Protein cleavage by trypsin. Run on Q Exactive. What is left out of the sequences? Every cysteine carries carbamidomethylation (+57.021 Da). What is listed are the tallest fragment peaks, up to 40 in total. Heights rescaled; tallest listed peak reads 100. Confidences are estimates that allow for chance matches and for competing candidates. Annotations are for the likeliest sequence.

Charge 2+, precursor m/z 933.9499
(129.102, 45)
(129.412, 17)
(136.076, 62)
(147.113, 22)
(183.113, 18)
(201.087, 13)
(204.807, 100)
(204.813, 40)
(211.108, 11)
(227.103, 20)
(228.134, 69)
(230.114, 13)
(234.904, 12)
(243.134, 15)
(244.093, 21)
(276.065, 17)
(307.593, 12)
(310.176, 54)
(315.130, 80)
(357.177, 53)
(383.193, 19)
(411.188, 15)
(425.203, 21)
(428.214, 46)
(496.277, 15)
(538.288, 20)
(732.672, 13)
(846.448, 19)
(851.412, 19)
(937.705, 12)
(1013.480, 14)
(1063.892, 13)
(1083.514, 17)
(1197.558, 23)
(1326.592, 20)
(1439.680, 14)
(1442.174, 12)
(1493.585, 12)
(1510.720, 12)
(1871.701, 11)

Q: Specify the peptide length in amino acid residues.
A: Number of residues: 16.

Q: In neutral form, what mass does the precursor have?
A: That works out to 1865.885 Da: (m/z − 1.00728) × 2.

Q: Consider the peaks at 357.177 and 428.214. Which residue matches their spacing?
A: Gap of 71.037 observed, consistent with residue mass 71.037 for alanine (A).

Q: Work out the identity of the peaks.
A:
y1 +K	147.113
y2 +Y	310.176
y3 +D	425.203
y4 +L	538.288
y9	1083.514
y10 +N	1197.558
y11 +E	1326.592
y12 +L	1439.680
y13 +A	1510.720
b2 +LN	228.134
b3 +E	357.177
b4 +A	428.214
y1-H2O	129.102
b2-NH3	211.108
b4-NH3	411.188
int. EA	201.087
int. LE	243.134
int. NE	244.093
int. NEA	315.130
imm Y	136.076

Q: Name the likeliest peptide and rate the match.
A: LNEALENACTNVLDYK, 99%

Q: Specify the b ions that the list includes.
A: b2, b3 and b4.